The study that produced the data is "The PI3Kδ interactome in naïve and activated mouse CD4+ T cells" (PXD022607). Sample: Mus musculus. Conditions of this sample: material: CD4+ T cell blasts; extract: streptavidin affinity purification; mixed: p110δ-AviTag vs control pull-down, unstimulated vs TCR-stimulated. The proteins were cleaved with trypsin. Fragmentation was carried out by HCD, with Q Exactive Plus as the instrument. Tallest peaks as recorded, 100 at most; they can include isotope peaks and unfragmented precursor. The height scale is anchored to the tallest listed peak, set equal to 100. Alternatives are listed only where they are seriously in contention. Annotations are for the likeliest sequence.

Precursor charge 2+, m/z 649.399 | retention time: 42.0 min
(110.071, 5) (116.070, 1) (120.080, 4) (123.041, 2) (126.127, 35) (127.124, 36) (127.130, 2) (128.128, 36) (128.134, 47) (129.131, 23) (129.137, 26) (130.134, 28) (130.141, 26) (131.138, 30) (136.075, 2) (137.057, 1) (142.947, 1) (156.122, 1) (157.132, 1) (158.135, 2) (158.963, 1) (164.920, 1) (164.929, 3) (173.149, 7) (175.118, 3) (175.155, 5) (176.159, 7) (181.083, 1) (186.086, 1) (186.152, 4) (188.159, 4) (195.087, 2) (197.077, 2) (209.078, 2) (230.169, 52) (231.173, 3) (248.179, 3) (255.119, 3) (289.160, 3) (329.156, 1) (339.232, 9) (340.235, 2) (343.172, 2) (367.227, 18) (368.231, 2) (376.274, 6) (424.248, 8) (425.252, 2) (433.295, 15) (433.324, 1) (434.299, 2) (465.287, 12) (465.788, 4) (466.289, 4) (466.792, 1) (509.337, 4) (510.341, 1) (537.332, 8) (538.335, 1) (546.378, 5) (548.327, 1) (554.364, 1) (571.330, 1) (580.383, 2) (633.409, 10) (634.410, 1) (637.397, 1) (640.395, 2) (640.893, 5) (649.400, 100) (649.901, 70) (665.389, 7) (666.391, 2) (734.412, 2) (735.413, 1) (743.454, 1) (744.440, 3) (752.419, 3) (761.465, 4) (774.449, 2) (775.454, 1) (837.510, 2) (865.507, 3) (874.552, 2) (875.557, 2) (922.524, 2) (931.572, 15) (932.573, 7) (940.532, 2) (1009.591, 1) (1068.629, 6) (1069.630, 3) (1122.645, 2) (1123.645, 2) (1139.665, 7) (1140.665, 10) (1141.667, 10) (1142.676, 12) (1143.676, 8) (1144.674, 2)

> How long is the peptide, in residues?
8 amino acid residues.

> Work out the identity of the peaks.
m/z 376.274: y1 +K(tmt)
m/z 433.295: y2 +G
m/z 546.378: y3 +L
m/z 633.409: y4 +S
m/z 761.465: y5 +Q
m/z 874.552: y6 +L
m/z 931.572: y7 +G
m/z 367.227: b1 +(tmt)-H
m/z 424.248: b2 +G
m/z 537.332: b3 +L
m/z 665.389: b4 +Q
m/z 752.419: b5 +S
m/z 865.507: b6 +L
m/z 922.524: b7 +G
m/z 743.454: y5-H2O
m/z 744.440: y5-NH3
m/z 734.412: b5-H2O
m/z 339.232: a1
m/z 509.337: a3
m/z 637.397: a4
m/z 837.510: a6
m/z 640.395: precursor-H2O^2+
m/z 649.400: precursor^2+
m/z 110.071: imm. H
m/z 230.169: cleaved tag
m/z 126.127: tag reporter
m/z 127.124: tag reporter
m/z 127.130: tag reporter
m/z 128.128: tag reporter
m/z 128.134: tag reporter
m/z 129.131: tag reporter
m/z 129.137: tag reporter
m/z 130.134: tag reporter
m/z 130.141: tag reporter
m/z 131.138: tag reporter
m/z 231.173: cleaved tag M+1
m/z 340.235: a1 M+1
m/z 368.231: b1 M+1
m/z 425.252: b2 M+1
m/z 434.299: y2 M+1
m/z 510.341: a3 M+1
m/z 538.335: b3 M+1
m/z 634.410: y4 M+1
m/z 649.901: precursor^2+ M+1
m/z 666.391: b4 M+1
m/z 735.413: b5-H2O M+1
m/z 875.557: y6 M+1
m/z 932.573: y7 M+1

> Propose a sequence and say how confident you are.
{"(tmt)-HGLQSLGK(tmt)": "high"}

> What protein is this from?
Protein PRRC2A (Prrc2a, Q7TSC1), residues 42 to 49; the same sequence is also encoded elsewhere (other genes: 2).

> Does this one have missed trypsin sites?
No missed sites.